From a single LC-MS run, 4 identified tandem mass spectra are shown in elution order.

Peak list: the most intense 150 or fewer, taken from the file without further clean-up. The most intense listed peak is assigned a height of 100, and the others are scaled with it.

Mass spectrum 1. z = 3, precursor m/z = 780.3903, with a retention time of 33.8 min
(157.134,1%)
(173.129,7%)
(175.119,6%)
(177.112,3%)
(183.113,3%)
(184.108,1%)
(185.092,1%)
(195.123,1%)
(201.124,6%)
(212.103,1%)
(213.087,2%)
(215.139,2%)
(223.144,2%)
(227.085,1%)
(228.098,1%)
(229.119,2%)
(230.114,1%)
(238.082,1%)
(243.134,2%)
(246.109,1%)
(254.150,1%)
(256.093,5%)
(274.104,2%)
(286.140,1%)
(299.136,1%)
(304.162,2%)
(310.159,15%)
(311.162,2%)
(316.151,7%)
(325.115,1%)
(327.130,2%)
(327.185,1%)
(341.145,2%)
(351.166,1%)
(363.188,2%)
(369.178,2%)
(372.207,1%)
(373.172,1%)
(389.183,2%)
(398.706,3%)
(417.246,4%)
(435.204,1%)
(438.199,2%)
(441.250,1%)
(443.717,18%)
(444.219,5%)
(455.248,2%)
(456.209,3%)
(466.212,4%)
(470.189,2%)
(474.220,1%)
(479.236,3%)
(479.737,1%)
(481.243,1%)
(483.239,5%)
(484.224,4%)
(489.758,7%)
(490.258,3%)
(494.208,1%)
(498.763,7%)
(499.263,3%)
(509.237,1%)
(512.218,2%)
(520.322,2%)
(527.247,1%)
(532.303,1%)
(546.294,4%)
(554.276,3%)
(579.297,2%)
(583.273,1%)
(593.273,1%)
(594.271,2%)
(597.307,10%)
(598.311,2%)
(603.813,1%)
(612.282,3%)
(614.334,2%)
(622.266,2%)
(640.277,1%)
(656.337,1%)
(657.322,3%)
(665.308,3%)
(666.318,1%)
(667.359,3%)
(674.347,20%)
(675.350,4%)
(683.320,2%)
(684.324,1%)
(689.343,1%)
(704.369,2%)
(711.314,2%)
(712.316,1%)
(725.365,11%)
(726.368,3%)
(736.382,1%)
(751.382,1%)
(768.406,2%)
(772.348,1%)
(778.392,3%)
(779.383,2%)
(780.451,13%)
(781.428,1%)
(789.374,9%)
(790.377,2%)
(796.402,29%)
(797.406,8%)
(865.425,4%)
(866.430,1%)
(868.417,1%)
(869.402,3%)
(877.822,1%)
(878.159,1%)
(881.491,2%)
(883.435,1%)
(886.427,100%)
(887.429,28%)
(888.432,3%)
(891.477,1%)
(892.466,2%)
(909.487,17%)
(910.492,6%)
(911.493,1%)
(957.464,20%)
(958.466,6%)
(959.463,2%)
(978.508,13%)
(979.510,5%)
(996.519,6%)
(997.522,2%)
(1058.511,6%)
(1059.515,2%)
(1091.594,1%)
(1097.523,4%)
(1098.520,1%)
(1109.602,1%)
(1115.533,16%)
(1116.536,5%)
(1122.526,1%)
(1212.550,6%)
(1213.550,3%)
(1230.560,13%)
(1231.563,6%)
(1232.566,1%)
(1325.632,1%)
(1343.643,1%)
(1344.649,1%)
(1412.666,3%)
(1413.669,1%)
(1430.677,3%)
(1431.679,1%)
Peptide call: IEK[Biotin]QAISLDGTAPDQELER (0.90)
Residues the ladder does not order: I1-E2
Explained peaks: 886.427 (y7); 796.402 (b5); 887.429 (y7 iso1); 674.347 (y5); 957.464 (y8); 443.717 (y7²⁺); 909.487 (b6); 1115.533 (y10); 1230.560 (y11); 978.508 (b7-H2O); 725.365 (b4); 597.307 (b3); 789.374 (y6); 797.406 (b5 iso1); 498.763 (b7²⁺); 173.129 (internal IS-CO); 489.758 (b7-H2O²⁺); 316.151 (internal SLD); 996.519 (b7); 175.119 (y1); 910.492 (b6 iso1); 201.124 (internal IS); 1058.511 (y9); 1212.550 (y11-H2O); 958.466 (y8 iso1); 1231.563 (y11 iso1); 979.510 (b7-H2O iso1); 256.093 (internal DGT-H2O); 483.239 (internal K[Biotin]Q); 1116.536 (y10 iso1); 444.219 (y7²⁺ iso1); 1097.523 (y10-H2O); 417.246 (y3); 466.212 (internal EK[Biotin]-H2O); 484.224 (internal EK[Biotin]); 675.350 (y5 iso1); 546.294 (y4); 888.432 (y7 iso2); 479.236 (y8²⁺); 554.276 (internal K[Biotin]QA); 778.392 (b5-H2O); 1430.677 (y13); 1213.550 (y11-H2O iso1); 398.706 (b5²⁺); 726.368 (b4 iso1); 869.402 (y7-NH3); 612.282 (internal EK[Biotin]Q); 657.322 (y5-NH3); 1412.666 (y13-H2O); 183.113 (internal IS-H2O); 667.359 (internal K[Biotin]QAI); 490.258 (b7-H2O²⁺ iso1); 499.263 (b7²⁺ iso1); 790.377 (y6 iso1); 579.297 (b3-H2O); 341.145 (internal PDQ); 470.189 (internal PDQE); 997.522 (b7 iso1); 1059.515 (y9 iso1); 243.134 (b2); 594.271 (internal EK[Biotin]Q-H2O); 598.311 (b3 iso1); 881.491 (a6); 213.087 (internal PD); 683.320 (internal EK[Biotin]QA); 304.162 (y2); 768.406 (a5); 892.466 (b6-NH3); 215.139 (a2); 455.248 (b6²⁺); 229.119 (internal LD); 959.463 (y8 iso2); 363.188 (b4²⁺); 274.104 (internal DGT); 891.477 (b6-H2O); 1325.632 (y12-H2O); 712.316 (internal PDQELE); 1098.520 (y10-H2O iso1); 1343.643 (y12); 1413.669 (y13-H2O iso1); 212.103 (internal GTA-H2O); 656.337 (y5-H2O); 868.417 (y7-H2O); 772.348 (y6-NH3); 1431.679 (y13 iso1); 286.140 (internal LDG); 1109.602 (b8); 435.204 (y7-NH3²⁺); 1232.566 (y11 iso2); 1091.594 (b8-H2O); 911.493 (b6 iso2); 603.813 (b9-H2O²⁺); 185.092 (internal PD-CO); 479.737 (y8²⁺ iso1); 583.273 (internal PDQEL); 230.114 (internal GTA); 373.172 (internal SLDG); 1344.649 (y12 iso1); 684.324 (internal EK[Biotin]QA iso1)

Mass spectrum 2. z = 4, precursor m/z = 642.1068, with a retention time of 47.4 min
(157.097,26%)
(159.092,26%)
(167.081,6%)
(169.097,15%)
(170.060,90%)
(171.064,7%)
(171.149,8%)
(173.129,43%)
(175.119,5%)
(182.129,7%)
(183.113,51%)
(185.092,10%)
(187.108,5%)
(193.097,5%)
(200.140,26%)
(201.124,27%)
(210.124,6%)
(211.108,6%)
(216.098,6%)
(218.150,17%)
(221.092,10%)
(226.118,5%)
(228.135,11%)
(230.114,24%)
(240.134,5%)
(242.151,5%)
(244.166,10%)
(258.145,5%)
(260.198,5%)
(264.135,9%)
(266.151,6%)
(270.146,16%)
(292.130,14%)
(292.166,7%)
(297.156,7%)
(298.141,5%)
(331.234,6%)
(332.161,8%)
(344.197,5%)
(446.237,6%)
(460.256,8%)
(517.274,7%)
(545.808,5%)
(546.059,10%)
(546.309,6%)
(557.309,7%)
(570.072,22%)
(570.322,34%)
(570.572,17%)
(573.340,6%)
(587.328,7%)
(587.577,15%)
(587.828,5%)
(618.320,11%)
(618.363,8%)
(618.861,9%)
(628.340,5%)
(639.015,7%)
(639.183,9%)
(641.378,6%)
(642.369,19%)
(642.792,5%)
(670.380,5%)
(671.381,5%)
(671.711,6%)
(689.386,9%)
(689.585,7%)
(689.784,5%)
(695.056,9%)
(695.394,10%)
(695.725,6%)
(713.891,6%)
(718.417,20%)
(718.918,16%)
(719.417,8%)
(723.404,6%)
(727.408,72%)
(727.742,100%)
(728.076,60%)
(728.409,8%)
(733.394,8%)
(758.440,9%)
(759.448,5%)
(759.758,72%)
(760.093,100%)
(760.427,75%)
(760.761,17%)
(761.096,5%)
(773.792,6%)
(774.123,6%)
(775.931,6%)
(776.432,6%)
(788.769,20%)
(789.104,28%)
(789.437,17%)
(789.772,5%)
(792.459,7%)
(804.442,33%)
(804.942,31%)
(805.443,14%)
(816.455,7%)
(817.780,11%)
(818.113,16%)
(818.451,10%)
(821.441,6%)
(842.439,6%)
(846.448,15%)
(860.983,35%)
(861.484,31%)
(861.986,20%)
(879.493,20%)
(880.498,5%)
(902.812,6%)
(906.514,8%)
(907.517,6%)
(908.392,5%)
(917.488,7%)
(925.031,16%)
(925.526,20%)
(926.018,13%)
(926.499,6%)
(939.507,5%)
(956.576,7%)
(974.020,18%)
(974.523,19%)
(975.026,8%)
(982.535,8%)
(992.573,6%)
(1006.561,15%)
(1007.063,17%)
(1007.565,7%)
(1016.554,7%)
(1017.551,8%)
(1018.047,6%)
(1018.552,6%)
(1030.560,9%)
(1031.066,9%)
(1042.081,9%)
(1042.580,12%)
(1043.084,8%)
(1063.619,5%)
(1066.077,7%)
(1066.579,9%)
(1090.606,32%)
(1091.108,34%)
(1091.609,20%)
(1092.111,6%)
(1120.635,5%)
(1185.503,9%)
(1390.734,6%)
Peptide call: LSSPPAYKLGDSIATRLAYGTALAK picked at isotope +1 (0.99)
Residues the ladder does not order: S12-I13, A14-T15, R16-A18, Y19-A22, A24-K25
Explained peaks: 727.742 (y21³⁺ iso1); 760.093 (y22³⁺ iso1); 760.427 (y22³⁺ iso2); 759.758 (y22³⁺); 727.408 (y21³⁺); 728.076 (y21³⁺ iso2); 183.113 (b2-H2O); 173.129 (a2); 860.983 (y17²⁺); 1091.108 (y21²⁺ iso1); 570.322 (y22⁴⁺ iso1); 804.442 (y16²⁺); 1090.606 (y21²⁺); 804.942 (y16²⁺ iso1); 861.484 (y17²⁺ iso1); 789.104 (y23³⁺ iso1); 201.124 (b2); 200.140 (y2-H2O); 230.114 (internal GTA); 570.072 (y22⁴⁺); 718.417 (y14²⁺); 861.986 (y17²⁺ iso2); 925.526 (y18²⁺ iso1); 1091.609 (y21²⁺ iso2); 788.769 (y23³⁺); 218.150 (y2); 760.761 (y22³⁺ iso3); 570.572 (y22⁴⁺ iso2); 1007.063 (y19²⁺ iso1); 789.437 (y23³⁺ iso2); 718.918 (y14²⁺ iso1); 818.113 (y24³⁺ iso1); 270.146 (b3-H2O); 925.031 (y18²⁺); 1006.561 (y19²⁺); 805.443 (y16²⁺ iso2); 292.130 (internal AYG); 1042.580 (y20²⁺ iso1); 817.780 (y24³⁺); 818.451 (y24³⁺ iso2); 695.394 (y20³⁺ iso1); 618.861 (y12²⁺ iso1); 1042.081 (y20²⁺); 695.056 (y20³⁺); 728.409 (y21³⁺ iso3); 618.363 (y12²⁺); 719.417 (y14²⁺ iso2); 332.161 (internal PAY); 460.256 (internal PAYK); 1043.084 (y20²⁺ iso2); 557.309 (internal PPAYK); 1007.565 (y19²⁺ iso2); 695.725 (y20³⁺ iso2); 723.404 (y7); 331.234 (y3); 266.151 (internal PPA); 775.931 (y15²⁺); 1092.111 (y21²⁺ iso3); 671.711 (y19³⁺ iso1); 573.340 (internal PAYKL); 776.432 (y15²⁺ iso1); 671.381 (y19³⁺); 1063.619 (y10); 789.772 (y23³⁺ iso3)

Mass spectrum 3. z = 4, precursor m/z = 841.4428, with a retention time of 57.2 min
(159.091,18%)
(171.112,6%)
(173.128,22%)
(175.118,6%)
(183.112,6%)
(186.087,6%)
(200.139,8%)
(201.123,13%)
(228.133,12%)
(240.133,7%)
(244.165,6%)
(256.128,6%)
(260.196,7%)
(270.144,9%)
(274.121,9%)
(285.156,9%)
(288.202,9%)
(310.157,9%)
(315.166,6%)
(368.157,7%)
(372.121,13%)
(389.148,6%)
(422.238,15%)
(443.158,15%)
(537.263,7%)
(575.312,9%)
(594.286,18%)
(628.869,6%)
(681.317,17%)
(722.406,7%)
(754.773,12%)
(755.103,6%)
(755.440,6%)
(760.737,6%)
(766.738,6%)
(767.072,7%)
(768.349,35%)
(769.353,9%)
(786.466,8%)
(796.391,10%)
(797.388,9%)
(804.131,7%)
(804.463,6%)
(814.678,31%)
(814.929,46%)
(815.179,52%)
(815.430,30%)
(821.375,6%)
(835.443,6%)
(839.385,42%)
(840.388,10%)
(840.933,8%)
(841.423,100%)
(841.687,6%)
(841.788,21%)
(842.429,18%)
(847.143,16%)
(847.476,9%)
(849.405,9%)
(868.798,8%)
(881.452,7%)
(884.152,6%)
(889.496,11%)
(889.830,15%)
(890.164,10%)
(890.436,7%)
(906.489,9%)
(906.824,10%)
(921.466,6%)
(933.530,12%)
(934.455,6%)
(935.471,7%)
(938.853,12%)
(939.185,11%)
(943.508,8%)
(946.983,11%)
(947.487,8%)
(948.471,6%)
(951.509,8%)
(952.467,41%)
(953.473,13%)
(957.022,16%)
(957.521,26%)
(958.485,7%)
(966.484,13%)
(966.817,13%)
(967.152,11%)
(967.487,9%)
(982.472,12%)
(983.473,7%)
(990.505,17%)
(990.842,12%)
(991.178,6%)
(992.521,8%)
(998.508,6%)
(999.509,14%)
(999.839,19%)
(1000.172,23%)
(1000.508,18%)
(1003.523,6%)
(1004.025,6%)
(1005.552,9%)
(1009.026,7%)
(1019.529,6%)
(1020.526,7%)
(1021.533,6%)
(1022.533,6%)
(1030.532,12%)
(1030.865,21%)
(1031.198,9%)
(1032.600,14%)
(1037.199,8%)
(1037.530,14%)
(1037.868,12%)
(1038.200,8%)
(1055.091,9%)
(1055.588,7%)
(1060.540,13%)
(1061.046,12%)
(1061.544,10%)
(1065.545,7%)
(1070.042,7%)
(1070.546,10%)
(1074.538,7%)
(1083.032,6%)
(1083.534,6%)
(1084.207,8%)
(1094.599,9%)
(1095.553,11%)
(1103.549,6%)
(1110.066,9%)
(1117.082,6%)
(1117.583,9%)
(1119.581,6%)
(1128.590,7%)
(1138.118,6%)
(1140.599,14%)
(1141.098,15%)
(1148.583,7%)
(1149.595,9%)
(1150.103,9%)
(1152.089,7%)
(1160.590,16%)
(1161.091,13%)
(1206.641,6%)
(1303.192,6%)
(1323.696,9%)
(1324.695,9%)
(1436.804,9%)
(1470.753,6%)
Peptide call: VSSALSKLFVYGALKYGQPSNSILASSGN[Deamidated]GFAK (0.98)
Residues the ladder does not order: V1-S3, A4-L8, Y11-A13, K15-Q18, S20-S22, F31-K33
Explained peaks: 839.385 (y9); 952.467 (y10); 768.349 (y8); 957.521 (b18²⁺ iso1); 1030.865 (y30³⁺ iso1); 594.286 (y6); 681.317 (y7); 957.022 (b18²⁺); 422.238 (y4); 1141.098 (b22-H2O²⁺ iso1); 1032.600 (b10); 1140.599 (b22-H2O²⁺); 953.473 (y10 iso1); 201.123 (y2-NH3); 1030.532 (y30³⁺); 933.530 (b9); 840.388 (y9 iso1); 1149.595 (b22²⁺); 769.353 (y8 iso1); 1005.552 (b19²⁺); 1436.804 (b14); 1150.103 (b22²⁺ iso1); 1031.198 (y30³⁺ iso2); 200.139 (y2-H2O); 786.466 (b8); 1020.526 (y20²⁺); 537.263 (y5); 767.072 (b22³⁺ iso1); 1065.545 (y11); 766.738 (b22³⁺); 183.112 (y3²⁺); 315.166 (internal NSI); 256.128 (b3-H2O); 821.375 (y9-H2O); 934.455 (y10-H2O)

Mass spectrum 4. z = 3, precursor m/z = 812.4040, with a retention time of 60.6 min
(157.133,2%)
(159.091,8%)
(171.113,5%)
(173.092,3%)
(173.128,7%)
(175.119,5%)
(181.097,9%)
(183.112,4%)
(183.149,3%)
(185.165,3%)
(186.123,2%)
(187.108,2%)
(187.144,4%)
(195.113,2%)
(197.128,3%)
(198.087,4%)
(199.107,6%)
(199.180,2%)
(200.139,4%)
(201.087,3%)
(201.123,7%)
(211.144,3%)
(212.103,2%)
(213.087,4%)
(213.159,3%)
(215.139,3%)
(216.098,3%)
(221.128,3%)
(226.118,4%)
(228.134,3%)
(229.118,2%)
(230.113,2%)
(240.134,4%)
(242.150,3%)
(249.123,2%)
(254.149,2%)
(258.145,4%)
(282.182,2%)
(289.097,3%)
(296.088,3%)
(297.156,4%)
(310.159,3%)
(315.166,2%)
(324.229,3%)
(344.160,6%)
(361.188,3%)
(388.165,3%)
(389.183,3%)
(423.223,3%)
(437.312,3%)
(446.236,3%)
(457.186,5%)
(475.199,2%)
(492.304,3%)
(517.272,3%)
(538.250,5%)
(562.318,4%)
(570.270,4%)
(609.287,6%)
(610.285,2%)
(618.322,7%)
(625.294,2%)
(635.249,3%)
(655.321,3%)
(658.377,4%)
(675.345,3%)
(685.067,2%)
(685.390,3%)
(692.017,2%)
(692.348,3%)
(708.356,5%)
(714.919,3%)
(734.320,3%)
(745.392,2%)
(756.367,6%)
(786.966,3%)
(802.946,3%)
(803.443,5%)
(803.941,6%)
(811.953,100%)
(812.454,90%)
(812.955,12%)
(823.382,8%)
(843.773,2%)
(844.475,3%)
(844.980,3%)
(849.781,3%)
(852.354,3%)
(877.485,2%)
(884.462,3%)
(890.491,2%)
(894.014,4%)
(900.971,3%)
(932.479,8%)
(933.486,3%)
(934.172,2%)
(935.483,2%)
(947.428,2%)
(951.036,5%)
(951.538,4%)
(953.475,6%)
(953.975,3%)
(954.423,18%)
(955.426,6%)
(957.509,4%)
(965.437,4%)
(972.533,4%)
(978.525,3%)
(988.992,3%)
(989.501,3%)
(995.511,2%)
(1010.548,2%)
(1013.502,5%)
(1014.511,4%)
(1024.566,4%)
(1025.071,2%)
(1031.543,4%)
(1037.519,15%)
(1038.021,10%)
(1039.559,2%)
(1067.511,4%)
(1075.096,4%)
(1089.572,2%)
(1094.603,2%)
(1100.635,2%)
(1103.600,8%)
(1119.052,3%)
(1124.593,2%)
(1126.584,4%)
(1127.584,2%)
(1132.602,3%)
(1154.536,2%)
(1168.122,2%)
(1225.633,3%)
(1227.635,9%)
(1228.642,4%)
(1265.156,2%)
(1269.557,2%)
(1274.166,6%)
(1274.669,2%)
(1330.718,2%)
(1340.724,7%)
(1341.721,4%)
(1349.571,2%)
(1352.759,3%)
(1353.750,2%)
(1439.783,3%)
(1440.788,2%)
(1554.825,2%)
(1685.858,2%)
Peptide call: PTYPAGYMDVITLEKTGEFFR (0.99)
Residues the ladder does not order: P1-T2, G6-Y7, G17-F20
Explained peaks: 1037.519 (y18²⁺); 1038.021 (y18²⁺ iso1); 181.097 (b2-H2O); 1227.635 (y10); 1340.724 (y11); 199.107 (b2); 344.160 (b3-H2O); 953.475 (y16²⁺); 756.367 (y6); 1013.502 (y8); 171.113 (a2); 175.119 (y1); 1126.584 (y9); 1341.721 (y11 iso1); 226.118 (internal PAG); 1228.642 (y10 iso1); 1014.511 (y8 iso1); 989.501 (y17²⁺ iso1); 884.462 (y7); 692.348 (y18³⁺ iso1); 1439.783 (y12); 988.992 (y17²⁺); 389.183 (internal YPAG); 1119.052 (y19²⁺); 635.249 (internal PAGYMD); 953.975 (y16²⁺ iso1); 655.321 (y5); 1127.584 (y9 iso1); 1440.788 (y12 iso1); 1554.825 (y13); 692.017 (y18³⁺); 1685.858 (y14)

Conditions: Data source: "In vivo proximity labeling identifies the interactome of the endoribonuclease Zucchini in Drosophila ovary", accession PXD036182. The specimen is from Drosophila melanogaster. Conditions of this sample: material: ovary; genotype: transgenic Zucchini-TurboID; treatment: bait: Zucchini-TurboID; extract: streptavidin-enriched biotinylated peptides. The peptides result from digestion with trypsin. Acquired on Orbitrap Eclipse with HCD.